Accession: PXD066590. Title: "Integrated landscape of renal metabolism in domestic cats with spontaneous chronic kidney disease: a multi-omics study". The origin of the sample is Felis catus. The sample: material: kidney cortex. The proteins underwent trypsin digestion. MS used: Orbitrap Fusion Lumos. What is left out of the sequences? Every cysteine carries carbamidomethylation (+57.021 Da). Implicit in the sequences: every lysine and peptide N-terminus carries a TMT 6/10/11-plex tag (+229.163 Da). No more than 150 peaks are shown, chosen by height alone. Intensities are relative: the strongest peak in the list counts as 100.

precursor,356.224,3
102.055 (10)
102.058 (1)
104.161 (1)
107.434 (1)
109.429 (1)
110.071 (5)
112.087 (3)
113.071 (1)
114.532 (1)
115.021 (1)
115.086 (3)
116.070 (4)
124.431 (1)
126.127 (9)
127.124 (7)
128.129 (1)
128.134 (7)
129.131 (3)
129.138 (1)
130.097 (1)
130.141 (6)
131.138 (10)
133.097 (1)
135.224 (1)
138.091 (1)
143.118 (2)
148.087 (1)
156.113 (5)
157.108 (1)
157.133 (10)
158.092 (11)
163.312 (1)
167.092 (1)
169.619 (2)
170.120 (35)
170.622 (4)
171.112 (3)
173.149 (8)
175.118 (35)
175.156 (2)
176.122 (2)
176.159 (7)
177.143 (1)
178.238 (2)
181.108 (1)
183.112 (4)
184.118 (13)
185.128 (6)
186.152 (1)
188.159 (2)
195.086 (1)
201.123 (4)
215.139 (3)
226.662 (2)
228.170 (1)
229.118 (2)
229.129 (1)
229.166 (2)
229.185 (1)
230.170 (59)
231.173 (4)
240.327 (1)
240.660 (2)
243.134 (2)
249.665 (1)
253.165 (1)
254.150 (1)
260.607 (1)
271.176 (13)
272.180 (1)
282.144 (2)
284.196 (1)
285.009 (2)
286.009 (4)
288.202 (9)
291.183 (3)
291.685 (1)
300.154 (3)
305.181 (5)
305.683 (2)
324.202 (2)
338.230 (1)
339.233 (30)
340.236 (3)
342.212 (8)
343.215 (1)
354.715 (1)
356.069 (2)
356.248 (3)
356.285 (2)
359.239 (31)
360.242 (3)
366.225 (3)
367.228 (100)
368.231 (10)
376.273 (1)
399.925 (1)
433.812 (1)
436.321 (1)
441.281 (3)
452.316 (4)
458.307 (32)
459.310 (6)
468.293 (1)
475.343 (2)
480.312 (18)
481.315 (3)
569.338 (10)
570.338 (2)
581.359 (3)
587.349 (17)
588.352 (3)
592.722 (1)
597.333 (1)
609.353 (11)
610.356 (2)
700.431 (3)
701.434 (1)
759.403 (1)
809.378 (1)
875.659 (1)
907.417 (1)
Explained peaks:
175.118 → y1
288.202 → y2
359.239 → y3
458.307 → y4
587.349 → y5
700.431 → y6
367.228 → b1
184.118 → b1^2
480.312 → b2
240.660 → b2^2
609.353 → b3
305.181 → b3^2
157.108 → y1-18
158.092 → y1-17
271.176 → y2-17
342.212 → y3-17
441.281 → y4-17
569.338 → y5-18
339.233 → a1
452.316 → a2
581.359 → a3
143.118 → int VA-28
157.133 → int AL-28
171.112 → int VA
185.128 → int AL
201.123 → int EV-28
215.139 → int LE-28
229.118 → int EV
243.134 → int LE
282.144 → int EVA-18
284.196 → int VAL
300.154 → int EVA
102.055 → Imm-E
110.071 → Imm-H
112.087 → Imm-R-17
230.170 → whole tag
126.127 → tag reporter
127.124 → tag reporter
128.129 → tag reporter
128.134 → tag reporter
129.131 → tag reporter
129.138 → tag reporter
130.141 → tag reporter
131.138 → tag reporter
176.122 → y1 M+1
231.173 → whole tag M+1
272.180 → y2-17 M+1
305.683 → b3^2 M+1
340.236 → a1 M+1
343.215 → y3-17 M+1
360.242 → y3 M+1
368.231 → b1 M+1
459.310 → y4 M+1
481.315 → b2 M+1
570.338 → y5-18 M+1
588.352 → y5 M+1
610.356 → b3 M+1
701.434 → y6 M+1
Best candidate: HLEVALR
Confidence: 0.99
Modified residues: only the fixed ones | Chemical formula: C45[13C]4H84N13[15N]O12 | Explained intensity: 80% | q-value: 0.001 | Protein: peptide-methionine (S)-S-oxide reductase (MSRA, A0ABI7ZIB7) | Protein positions: 192-198 | Species: Felis catus | Precursor neutral mass: 1065.650 Da | Residues whose order the peaks leave open: none